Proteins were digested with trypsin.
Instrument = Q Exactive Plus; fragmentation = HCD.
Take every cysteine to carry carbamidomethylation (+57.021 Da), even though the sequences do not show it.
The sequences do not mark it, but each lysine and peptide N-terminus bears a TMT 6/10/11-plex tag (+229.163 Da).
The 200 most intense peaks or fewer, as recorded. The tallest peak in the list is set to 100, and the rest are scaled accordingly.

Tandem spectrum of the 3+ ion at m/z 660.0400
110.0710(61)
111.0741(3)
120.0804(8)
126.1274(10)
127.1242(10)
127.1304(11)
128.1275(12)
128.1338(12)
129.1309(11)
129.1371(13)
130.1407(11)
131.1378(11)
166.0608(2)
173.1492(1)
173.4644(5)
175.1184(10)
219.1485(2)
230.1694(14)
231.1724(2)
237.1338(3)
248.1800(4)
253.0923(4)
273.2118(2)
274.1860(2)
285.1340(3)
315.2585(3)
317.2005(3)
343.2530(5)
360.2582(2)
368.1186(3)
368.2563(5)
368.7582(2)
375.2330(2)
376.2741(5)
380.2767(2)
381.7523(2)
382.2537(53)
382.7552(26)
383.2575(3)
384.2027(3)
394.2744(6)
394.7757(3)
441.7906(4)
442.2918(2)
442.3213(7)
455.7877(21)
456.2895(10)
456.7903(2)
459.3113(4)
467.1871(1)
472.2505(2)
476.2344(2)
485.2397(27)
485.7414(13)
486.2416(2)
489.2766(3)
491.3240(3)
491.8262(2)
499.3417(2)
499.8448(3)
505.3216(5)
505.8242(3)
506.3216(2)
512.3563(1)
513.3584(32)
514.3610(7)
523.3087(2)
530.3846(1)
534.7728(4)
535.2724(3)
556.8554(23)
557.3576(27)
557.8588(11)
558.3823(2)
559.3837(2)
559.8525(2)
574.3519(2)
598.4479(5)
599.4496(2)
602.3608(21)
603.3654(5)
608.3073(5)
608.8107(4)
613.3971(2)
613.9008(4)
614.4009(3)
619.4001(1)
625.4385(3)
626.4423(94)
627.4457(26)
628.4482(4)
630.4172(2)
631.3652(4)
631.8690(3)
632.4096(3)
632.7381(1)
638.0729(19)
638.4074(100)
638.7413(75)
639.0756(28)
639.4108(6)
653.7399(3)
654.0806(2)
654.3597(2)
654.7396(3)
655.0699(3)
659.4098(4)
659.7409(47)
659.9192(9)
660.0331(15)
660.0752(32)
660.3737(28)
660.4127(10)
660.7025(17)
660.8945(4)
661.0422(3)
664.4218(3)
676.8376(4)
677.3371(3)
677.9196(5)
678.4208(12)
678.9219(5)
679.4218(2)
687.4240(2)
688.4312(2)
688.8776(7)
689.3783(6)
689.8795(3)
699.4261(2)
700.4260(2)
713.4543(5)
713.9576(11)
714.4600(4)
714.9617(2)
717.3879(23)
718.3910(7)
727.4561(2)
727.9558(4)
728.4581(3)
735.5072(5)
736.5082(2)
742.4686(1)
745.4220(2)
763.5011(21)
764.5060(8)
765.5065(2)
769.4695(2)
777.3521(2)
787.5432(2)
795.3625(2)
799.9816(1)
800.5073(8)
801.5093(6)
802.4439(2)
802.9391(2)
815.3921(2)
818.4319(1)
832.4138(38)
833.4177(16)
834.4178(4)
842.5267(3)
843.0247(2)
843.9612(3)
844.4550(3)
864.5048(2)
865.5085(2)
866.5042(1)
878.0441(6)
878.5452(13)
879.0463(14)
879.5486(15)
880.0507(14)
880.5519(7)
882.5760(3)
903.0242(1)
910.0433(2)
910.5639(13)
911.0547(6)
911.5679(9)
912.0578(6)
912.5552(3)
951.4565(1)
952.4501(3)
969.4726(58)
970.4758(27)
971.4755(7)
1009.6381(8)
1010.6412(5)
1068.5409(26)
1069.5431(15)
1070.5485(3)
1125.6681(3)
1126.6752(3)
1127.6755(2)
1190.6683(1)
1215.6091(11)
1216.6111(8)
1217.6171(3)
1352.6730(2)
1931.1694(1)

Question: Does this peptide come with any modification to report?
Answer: Nope.

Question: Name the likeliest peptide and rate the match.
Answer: LVALHFVHDDINTVR
Confidence: confident, 99%

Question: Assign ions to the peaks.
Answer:
mz,ion
626.4423,b(4)
110.0710,Imm-H
969.4726,y(8)
382.2537,b(5)^2+
832.4138,y(7)
513.3584,b(3)
485.2397,y(8)^2+
970.4758,y(8) M+1
627.4457,b(4) M+1
382.7552,b(5)^2+ M+1
1068.5409,y(9)
717.3879,y(6)
763.5011,b(5)
455.7877,b(6)^2+
602.3608,y(5)
833.4177,y(7) M+1
1069.5431,y(9) M+1
230.1694,whole tag
910.5639,b(6)
485.7414,y(8)^2+ M+1
129.1371,reporter
128.1275,reporter
128.1338,reporter
1215.6091,y(10)
130.1407,reporter
129.1309,reporter
127.1304,reporter
131.1378,reporter
175.1184,y(1)
127.1242,reporter
456.2895,b(6)^2+ M+1
126.1274,reporter
911.5679,b(6) M+1
120.0804,Imm-F
1009.6381,b(7)
1216.6111,y(10) M+1
764.5060,b(5) M+1
718.3910,y(6) M+1
688.8776,b(10)^2+
442.3213,b(2)
971.4755,y(8) M+2
514.3610,b(3) M+1
689.3783,b(10)^2+ M+1
735.5072,a(5)
603.3654,y(5) M+1
608.3073,y(10)^2+
343.2530,b(1)
598.4479,a(4)
505.3216,b(7)^2+
1010.6412,b(7) M+1
631.3652,b(9)^2+
834.4178,y(7) M+2
628.4482,b(4) M+2
253.0923,internal HD
608.8107,y(10)^2+ M+1
676.8376,y(11)^2+
534.7728,y(9)^2+
489.2766,y(4)
952.4501,y(8)-NH3
631.8690,b(9)^2+ M+1
1070.5485,y(9) M+2
383.2575,b(5)^2+ M+2
505.8242,b(7)^2+ M+1
1217.6171,y(10) M+2
843.9612,b(13)-H2O^2+
368.1186,internal HDD
882.5760,a(6)
315.2585,a(1)
285.1340,internal HF
535.2724,y(9)^2+ M+1
237.1338,internal VH
384.2027,internal HFV
111.0741,Imm-H M+1
677.3371,y(11)^2+ M+1
689.8795,b(10)^2+ M+2
736.5082,a(5) M+1
802.4439,b(12)^2+
456.7903,b(6)^2+ M+2
802.9391,b(12)^2+ M+1
654.3597,precursor-NH3^3+
274.1860,y(2)
1352.6730,y(11)
375.2330,y(3)
486.2416,y(8)^2+ M+2
745.4220,b(11)^2+
506.3216,b(7)^2+ M+2
765.5065,b(5) M+2
476.2344,y(8)-H2O^2+
231.1724,whole tag M+1
472.2505,y(4)-NH3
815.3921,y(7)-NH3
599.4496,a(4) M+1
951.4565,y(8)-H2O
818.4319,y(14)^2+
467.1871,internal VHDD